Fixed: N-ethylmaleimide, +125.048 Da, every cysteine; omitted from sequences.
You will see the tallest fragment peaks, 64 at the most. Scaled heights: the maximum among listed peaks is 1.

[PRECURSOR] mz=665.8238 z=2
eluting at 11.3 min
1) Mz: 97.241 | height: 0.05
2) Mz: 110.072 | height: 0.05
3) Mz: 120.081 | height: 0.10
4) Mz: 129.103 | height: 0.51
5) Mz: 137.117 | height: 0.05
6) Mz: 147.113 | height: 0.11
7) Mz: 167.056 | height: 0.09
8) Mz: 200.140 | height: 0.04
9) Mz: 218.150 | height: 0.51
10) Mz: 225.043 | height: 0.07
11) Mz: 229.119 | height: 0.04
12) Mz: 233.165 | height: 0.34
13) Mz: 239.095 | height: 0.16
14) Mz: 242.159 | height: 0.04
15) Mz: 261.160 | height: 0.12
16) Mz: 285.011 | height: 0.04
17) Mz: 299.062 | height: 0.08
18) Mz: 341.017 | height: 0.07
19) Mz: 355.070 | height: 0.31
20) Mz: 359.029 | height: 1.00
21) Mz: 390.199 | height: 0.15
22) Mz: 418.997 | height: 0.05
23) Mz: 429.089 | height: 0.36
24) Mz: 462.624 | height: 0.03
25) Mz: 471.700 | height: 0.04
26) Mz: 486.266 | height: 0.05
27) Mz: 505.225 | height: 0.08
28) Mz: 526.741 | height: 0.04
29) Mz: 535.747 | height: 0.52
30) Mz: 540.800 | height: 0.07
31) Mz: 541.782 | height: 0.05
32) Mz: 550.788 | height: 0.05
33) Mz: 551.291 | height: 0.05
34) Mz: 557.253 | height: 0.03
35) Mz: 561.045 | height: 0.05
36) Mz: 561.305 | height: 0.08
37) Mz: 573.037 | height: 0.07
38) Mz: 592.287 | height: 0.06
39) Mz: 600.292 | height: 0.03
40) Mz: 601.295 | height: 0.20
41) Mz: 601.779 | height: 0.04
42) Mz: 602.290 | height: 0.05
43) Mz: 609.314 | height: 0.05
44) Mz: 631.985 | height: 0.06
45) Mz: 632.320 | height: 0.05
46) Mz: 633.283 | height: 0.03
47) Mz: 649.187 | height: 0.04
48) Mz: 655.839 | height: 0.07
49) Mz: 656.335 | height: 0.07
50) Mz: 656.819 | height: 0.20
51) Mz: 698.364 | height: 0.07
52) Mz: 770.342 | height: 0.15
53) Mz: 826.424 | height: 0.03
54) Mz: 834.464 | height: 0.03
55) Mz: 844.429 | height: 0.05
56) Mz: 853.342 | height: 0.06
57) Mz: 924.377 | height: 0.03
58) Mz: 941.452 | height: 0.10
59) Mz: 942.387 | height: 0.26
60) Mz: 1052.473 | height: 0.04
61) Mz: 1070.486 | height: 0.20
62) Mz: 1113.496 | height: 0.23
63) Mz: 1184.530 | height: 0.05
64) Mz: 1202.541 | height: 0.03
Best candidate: FIKGDHQN(deam)GDAK
Probability correct: 99%
Elemental formula: C57H87N17O20 | Bonds covered: 9 of 11 | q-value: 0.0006 | Taxon: Drosophila melanogaster | Precursor neutral mass: 1329.633 Da | Residues whose order the peaks leave open: G4-D5, G9-D10
Ions assigned: 110.07 (immonium H), 120.08 (immonium F), 129.10 (y1-H2O), 147.11 (y1), 200.14 (y2-H2O), 218.15 (y2), 233.17 (a2), 261.16 (b2), 390.20 (y4), 471.70 (y9++), 505.23 (y5), 526.74 (y10-H2O++), 535.75 (y10++), 557.25 (b10++), 561.31 (b5), 592.29 (y11++), 633.28 (y6), 656.82 (precursor-H2O++), 698.36 (b6), 770.34 (y7), 826.42 (b7), 924.38 (y9-H2O), 941.45 (b8), 942.39 (y9), 1052.47 (y10-H2O), 1070.49 (y10), 1113.50 (b10), 1184.53 (b11)

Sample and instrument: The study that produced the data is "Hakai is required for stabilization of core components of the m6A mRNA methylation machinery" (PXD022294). Organism of origin: Drosophila melanogaster. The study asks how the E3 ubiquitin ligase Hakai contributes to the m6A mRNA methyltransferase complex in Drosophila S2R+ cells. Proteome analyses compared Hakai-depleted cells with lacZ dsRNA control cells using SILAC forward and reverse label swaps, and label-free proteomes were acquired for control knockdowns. S2R+ cells depleted by dsRNA over 6 days, MG132 for 6 h before RIPA lysis; SILAC heavy/light lysates mixed 1:1, in-gel trypsin digestion, C18 StageTips; LC-MS/MS on Q Exactive Plus, MaxQuant quantification. Sample conditions: strain: S2R+; material: cells; silac mix: Hakai knockdown (heavy) vs lacZ control knockdown (light), forward. Enzyme: trypsin. Spectra from Q Exactive Plus, fragmentation method HCD.